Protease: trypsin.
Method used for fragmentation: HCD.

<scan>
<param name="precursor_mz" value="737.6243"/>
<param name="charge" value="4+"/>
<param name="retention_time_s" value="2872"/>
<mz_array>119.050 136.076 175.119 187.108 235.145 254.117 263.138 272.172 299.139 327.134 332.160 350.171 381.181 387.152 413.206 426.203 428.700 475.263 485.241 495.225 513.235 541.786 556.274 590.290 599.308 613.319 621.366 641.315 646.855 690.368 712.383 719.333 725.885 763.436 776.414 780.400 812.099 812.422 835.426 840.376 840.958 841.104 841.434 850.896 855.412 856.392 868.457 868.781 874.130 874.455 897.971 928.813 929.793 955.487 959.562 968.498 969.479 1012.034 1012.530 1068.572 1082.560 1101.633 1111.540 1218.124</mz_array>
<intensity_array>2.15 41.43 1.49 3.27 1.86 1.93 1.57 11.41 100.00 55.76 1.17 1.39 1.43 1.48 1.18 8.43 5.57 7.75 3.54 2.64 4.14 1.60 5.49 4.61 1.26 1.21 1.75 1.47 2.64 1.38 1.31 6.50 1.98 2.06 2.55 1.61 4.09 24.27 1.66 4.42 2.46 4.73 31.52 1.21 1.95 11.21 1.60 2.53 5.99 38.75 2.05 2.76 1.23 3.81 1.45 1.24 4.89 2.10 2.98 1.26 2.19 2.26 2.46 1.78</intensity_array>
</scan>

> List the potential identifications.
{"YYVSPSDLLDDKTASPIILHEN(+0.98)NVSR": "probable, 95%"}

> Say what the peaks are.
175.119 -> y1, 475.263 -> y4, 590.290 -> y5, 719.333 -> y6, 856.392 -> y7, 428.700 -> y7++, 969.479 -> y8, 485.241 -> y8++, 1082.560 -> y9, 541.786 -> y9++, 646.855 -> y11++, 690.368 -> y12++, 725.885 -> y13++, 776.414 -> y14++, 897.971 -> y16++, 955.487 -> y17++, 1012.034 -> y18++, 1068.572 -> y19++, 1218.124 -> y22++, 812.422 -> y22+++, 841.434 -> y23+++, 874.455 -> y24+++, 928.813 -> y25+++, 327.134 -> b2, 426.203 -> b3, 513.235 -> b4, 495.225 -> b4-H2O, 299.139 -> a2, 187.108 -> int. VS, 235.145 -> int. YV-CO, 263.138 -> int. YV, 332.160 -> int. YVS-H2O, 350.171 -> int. YVS, 387.152 -> int. SPSD, 413.206 -> int. PSDL, 641.315 -> int. PSDLLD, 136.076 -> imm. Y, 1012.530 -> y18++ iso1